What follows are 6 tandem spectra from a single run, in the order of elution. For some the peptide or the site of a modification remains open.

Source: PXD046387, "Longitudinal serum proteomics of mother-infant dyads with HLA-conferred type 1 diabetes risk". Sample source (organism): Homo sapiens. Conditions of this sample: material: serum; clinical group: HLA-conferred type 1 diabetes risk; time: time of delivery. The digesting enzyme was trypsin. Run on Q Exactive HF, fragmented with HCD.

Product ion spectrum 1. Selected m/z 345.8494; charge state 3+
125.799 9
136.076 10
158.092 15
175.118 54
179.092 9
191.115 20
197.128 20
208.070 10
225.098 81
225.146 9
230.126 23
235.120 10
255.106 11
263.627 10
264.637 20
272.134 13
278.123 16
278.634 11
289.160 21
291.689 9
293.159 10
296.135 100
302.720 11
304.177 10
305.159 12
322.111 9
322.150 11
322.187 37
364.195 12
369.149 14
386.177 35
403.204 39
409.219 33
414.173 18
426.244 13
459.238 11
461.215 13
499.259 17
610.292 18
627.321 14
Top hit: SHALQLN[-17.0265]NR
Match confidence: possible, 40%
Runners-up: SHALQLNN[-17.0265]R - unlikely, 30%
Matched peaks for the first candidate:
| m/z | ion |
|---|---|
| 158.09 | y1-NH3 |
| 175.12 | y1 |
| 225.10 | b2 |
| 272.13 | y2-NH3 |
| 278.12 | b3-H2O |
| 289.16 | y2 |
| 296.14 | b3 |
| 322.19 | internal HAL |
| 369.15 | y3-NH3 |
| 386.18 | y3 |
| 409.22 | b4 |
| 499.26 | y4 |
| 610.29 | y5-NH3 |
| 627.32 | y5 |

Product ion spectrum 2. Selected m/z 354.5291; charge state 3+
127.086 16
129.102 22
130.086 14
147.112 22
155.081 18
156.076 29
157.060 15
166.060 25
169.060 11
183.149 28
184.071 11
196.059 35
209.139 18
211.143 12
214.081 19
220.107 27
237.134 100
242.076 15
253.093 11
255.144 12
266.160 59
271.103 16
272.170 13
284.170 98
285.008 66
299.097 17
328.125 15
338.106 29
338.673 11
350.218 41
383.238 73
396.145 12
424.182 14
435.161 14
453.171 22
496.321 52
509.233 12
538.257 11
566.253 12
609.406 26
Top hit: GD[-18.0106]SGGPLIVHK
Match confidence: possible, 60%
Runners-up: GDS[-18.0106]GGPLIVHK - unlikely, 20%
Matched peaks for the first candidate:
| m/z | ion |
|---|---|
| 129.10 | y1-H2O |
| 130.09 | y1-NH3 |
| 147.11 | y1 |
| 214.08 | a3 |
| 242.08 | b3 |
| 266.16 | y2-H2O |
| 271.10 | a4 |
| 284.17 | y2 |
| 299.10 | b4 |
| 338.11 | b5-H2O |
| 350.22 | internal IVH |
| 383.24 | y3 |
| 435.16 | b6-H2O |
| 453.17 | b6 |
| 496.32 | y4 |
| 538.26 | a7 |
| 566.25 | b7 |
| 609.41 | y5 |

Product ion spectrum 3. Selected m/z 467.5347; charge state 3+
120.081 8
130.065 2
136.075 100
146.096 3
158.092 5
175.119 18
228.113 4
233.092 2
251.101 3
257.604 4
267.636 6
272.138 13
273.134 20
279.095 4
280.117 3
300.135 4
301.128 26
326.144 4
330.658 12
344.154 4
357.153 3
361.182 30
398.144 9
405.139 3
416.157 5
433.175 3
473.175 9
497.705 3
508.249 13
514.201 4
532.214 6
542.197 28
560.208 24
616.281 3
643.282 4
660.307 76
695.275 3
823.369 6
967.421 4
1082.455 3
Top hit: HYDGSYST[-18.0106]FGER
Match confidence: possible, 60%
Runners-up: HYDGSYS[-18.0106]TFGER - unlikely, 30%
Matched peaks for the first candidate:
| m/z | ion |
|---|---|
| 120.08 | imm F |
| 136.08 | imm Y |
| 158.09 | y1-NH3 |
| 175.12 | y1 |
| 233.09 | internal SY-H2O |
| 251.10 | internal SY |
| 273.13 | a2 |
| 279.10 | internal YD |
| 301.13 | b2 |
| 330.66 | y6-H2O 2+ |
| 344.15 | y3-NH3 |
| 361.18 | y3 |
| 398.14 | b3-H2O |
| 416.16 | b3 |
| 473.18 | b4 |
| 508.25 | y4 |
| 532.21 | a5 |
| 542.20 | b5-H2O |
| 560.21 | b5 |
| 660.31 | y6-H2O |
| 823.37 | y7-H2O |
| 967.42 | y9-H2O |
| 1082.46 | y10-H2O |

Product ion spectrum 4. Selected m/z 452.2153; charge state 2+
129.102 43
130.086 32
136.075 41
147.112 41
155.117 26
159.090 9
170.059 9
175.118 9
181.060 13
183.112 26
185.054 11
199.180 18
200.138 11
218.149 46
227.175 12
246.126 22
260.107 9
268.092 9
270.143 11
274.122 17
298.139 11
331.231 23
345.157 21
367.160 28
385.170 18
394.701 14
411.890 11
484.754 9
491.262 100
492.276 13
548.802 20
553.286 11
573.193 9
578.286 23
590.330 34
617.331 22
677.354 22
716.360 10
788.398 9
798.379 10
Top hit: DD[-18.0106]TVC[+57.0215]LAK
Match confidence: possible, 40%
Runners-up: DDT[-18.0106]VC[+57.0215]LAK - unlikely, 30%; D[-18.0106]DTVC[+57.0215]LAK - unlikely, 15%
Matched peaks for the first candidate:
| m/z | ion |
|---|---|
| 129.10 | y1-H2O |
| 130.09 | y1-NH3 |
| 147.11 | y1 |
| 185.05 | a2 |
| 200.14 | y2-H2O |
| 218.15 | y2 |
| 298.14 | internal D[-18.0106]TV |
| 331.23 | y3 |
| 345.16 | internal C[+57.0215]LA |
| 394.70 | y7 2+ |
| 491.26 | y4 |
| 573.19 | b5 |
| 590.33 | y5 |
| 788.40 | y7 |

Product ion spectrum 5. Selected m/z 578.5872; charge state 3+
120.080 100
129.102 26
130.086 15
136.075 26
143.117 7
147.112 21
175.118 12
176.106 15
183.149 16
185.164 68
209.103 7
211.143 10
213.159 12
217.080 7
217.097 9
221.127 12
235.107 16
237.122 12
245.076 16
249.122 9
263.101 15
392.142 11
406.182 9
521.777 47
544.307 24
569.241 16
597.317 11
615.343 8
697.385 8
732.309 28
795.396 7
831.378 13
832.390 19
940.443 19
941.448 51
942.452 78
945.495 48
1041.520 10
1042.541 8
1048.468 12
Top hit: FDEFFSEGC[+57.0215]APGS[+27.9949]KK
Match confidence: possible, 45%
Runners-up: FDEFFSEGC[+57.0215]APGSK[+27.9949]K - possible, 40%
Matched peaks for the first candidate:
| m/z | ion |
|---|---|
| 120.08 | imm F |
| 129.10 | y1-H2O |
| 130.09 | y1-NH3 |
| 147.11 | y1 |
| 235.11 | a2 |
| 263.10 | b2 |
| 392.14 | b3 |
| 544.31 | y5 |
| 615.34 | y6 |
| 832.39 | y8 |
| 1048.47 | y10 |

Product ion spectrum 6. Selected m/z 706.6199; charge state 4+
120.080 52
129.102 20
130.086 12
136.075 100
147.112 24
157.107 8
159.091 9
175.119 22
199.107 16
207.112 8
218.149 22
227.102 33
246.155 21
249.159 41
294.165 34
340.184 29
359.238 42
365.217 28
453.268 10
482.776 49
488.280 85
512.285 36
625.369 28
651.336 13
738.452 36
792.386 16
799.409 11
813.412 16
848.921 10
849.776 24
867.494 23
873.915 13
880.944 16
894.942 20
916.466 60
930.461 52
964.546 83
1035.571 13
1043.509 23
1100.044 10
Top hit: YLYEIARRHP[+15.9949]YFYAPELLFFAK
Match confidence: possible, 45%
Runners-up: YLYEIARRH[+15.9949]PYFYAPELLFFAK - unlikely, 20%
Matched peaks for the first candidate:
| m/z | ion |
|---|---|
| 120.08 | imm F |
| 129.10 | y1-H2O |
| 130.09 | y1-NH3 |
| 136.08 | imm Y |
| 147.11 | y1 |
| 199.11 | internal PE-CO |
| 218.15 | y2 |
| 227.10 | internal PE |
| 249.16 | a2 |
| 294.17 | internal RH |
| 340.18 | internal PEL |
| 365.22 | y3 |
| 453.27 | internal PELL |
| 482.78 | y8 2+ |
| 512.29 | y4 |
| 625.37 | y5 |
| 738.45 | y6 |
| 813.41 | b12 2+ |
| 849.78 | y20 3+ |
| 867.49 | y7 |
| 894.94 | b13 2+ |
| 930.46 | b14 2+ |
| 964.55 | y8 |
| 1043.51 | b16 2+ |
| 1100.04 | b17 2+ |